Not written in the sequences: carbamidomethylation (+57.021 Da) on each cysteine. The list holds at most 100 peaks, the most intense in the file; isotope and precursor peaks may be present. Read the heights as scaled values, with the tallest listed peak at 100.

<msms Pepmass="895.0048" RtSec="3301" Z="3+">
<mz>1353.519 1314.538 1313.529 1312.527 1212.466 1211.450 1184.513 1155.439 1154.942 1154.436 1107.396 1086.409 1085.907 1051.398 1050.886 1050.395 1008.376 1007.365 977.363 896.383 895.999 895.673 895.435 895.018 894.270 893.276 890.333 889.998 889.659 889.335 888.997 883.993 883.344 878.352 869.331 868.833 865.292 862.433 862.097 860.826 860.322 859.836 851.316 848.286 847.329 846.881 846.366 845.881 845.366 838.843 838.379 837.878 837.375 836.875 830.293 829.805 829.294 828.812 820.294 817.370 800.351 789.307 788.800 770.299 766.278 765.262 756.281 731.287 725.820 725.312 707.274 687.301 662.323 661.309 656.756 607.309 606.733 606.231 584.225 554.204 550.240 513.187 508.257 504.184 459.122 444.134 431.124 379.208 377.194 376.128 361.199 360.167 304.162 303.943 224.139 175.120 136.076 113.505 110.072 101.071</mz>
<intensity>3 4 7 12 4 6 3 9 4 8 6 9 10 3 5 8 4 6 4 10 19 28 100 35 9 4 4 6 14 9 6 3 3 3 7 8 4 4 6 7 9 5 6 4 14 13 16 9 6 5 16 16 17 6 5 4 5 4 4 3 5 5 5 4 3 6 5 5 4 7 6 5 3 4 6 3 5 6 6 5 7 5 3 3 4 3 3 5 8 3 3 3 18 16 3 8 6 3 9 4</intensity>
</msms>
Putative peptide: CSQHAFCTDYTTGFCCHCQSR, probability 99%
Modifications: only the fixed ones | Elemental formula: C107H155N35O37S5 | Precursor mass error: -0.0 ppm | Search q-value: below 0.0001
Fragment annotation: y(1) 175.120; y(4) 550.240; y(5) 687.301; y(6) 847.329; y(7) 1007.365; y(7)++ 504.184; y(8) 1154.436; y(9) 1211.450; y(9)++ 606.231; y(10)++ 656.756; y(11)++ 707.274; y(12)++ 788.800; y(16)++ 1050.395; y(17)++ 1085.907; b(3) 376.128; b(4) 513.187; b(5) 584.225; b(6) 731.287; b(9) 1107.396; b(9)++ 554.204; y(6)-NH3 830.293; b(11)-H2O 1353.519; b(13)-H2O++ 756.281; prec-H2O+++ 888.997; Q immonium 101.071; H immonium 110.072; Y immonium 136.076; y(9)++ iso1 606.733; y(12)++ iso1 789.307; prec-H2O+++ iso1 889.335; y(7) iso1 1008.376; y(17)++ iso1 1086.409; y(8) iso1 1155.439

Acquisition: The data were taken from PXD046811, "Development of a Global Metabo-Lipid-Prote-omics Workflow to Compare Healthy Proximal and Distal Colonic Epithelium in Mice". Sample: Mus musculus. MTBE/MeOH/NH4Cl extraction; protein pellet lysed in urea, reduced, alkylated, trypsin digested, C18 desalted; nanoLC Q Exactive HF-X, DDA, positive mode. Recorded for this sample: genotype: wild type; health: healthy. For digestion, trypsin was used. MS instrument: Q Exactive HF-X | fragmentation: HCD.